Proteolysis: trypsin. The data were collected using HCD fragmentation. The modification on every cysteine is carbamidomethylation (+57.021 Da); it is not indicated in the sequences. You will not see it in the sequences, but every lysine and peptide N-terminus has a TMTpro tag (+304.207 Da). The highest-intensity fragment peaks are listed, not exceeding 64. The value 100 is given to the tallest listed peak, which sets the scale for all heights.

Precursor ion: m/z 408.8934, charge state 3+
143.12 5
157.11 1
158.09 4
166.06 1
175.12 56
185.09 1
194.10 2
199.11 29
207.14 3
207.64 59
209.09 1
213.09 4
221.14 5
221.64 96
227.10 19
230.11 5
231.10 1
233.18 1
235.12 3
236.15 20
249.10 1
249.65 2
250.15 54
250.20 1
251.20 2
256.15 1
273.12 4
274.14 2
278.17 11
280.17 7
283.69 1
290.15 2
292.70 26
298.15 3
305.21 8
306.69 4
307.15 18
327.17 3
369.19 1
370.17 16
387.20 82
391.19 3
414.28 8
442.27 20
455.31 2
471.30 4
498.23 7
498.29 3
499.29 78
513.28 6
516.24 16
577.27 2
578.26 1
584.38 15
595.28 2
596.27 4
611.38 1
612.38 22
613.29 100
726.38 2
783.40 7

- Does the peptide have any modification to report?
  No, there is none to report.

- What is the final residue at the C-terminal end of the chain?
  Arginine, symbol R.

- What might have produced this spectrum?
  HGLPEPDR
Est. probability: 99%

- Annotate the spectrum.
  175.12 [y1] | 290.15 [y2] | 387.20 [y3] | 194.10 [y3++] | 516.24 [y4] | 613.29 [y5] | 307.15 [y5++] | 726.38 [y6] | 783.40 [y7] | 442.27 [b1] | 221.64 [b1++] | 499.29 [b2] | 250.15 [b2++] | 612.38 [b3] | 306.69 [b3++] | 157.11 [y1-H2O] | 158.09 [y1-NH3] | 273.12 [y2-NH3] | 369.19 [y3-H2O] | 370.17 [y3-NH3] | 498.23 [y4-H2O] | 595.28 [y5-H2O] | 596.27 [y5-NH3] | 298.15 [y5-H2O++] | 414.28 [a1] | 471.30 [a2] | 584.38 [a3] | 185.09 [int PD-CO] | 199.11 [int PE-CO] | 209.09 [int PE-H2O] | 213.09 [int PD] | 227.10 [int PE] | 305.21 [cleaved tag]

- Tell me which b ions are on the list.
  b1, b2 and b3.